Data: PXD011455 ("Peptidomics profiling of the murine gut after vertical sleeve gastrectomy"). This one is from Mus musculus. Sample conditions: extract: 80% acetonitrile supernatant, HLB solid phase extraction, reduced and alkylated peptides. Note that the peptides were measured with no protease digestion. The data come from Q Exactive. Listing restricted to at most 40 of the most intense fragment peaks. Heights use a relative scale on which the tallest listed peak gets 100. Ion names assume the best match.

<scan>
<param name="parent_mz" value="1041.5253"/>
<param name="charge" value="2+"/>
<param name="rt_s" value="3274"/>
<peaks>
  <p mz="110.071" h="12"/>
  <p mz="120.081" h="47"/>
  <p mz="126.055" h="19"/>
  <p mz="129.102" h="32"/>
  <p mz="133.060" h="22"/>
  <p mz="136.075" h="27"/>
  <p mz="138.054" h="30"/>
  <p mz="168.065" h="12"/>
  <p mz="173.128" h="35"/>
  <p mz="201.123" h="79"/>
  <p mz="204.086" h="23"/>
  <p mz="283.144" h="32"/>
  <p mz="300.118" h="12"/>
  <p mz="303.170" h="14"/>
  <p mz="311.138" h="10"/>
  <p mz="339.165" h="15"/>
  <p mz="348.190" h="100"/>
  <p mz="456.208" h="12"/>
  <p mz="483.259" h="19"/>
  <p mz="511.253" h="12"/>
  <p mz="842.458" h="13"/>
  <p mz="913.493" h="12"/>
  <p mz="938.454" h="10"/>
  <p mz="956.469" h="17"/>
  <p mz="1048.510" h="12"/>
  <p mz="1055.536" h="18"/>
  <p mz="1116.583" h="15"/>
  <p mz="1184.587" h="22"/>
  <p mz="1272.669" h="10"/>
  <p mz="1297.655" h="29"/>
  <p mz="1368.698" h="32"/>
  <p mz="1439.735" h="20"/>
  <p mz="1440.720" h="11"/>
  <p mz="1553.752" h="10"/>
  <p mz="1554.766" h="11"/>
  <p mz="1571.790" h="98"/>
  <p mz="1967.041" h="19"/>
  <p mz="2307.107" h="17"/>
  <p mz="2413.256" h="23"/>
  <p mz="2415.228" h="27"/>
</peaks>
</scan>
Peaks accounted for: 133.060 y1 | 1116.583 y11 | 1272.669 y13 | 1571.790 y16 | 201.123 b2 | 348.190 b3 | 511.253 b4 | 1554.766 y16-NH3 | 173.128 a2 | 483.259 a4 | 283.144 internal FY-CO | 300.118 internal PSD | 311.138 internal FY | 456.208 internal PSDGV | 120.081 immonium F | 136.075 immonium Y
Peptide call: TVFYPSDGVATEKAVELAAN
Confidence: 90%
Mods: none
Explained intensity: 55%
Bonds covered: 6 of 19
Precursor neutral mass: 2081.036 Da
Order not fixed by the main ion series: T1-V2, P5-D7, G8-V9, A10-A19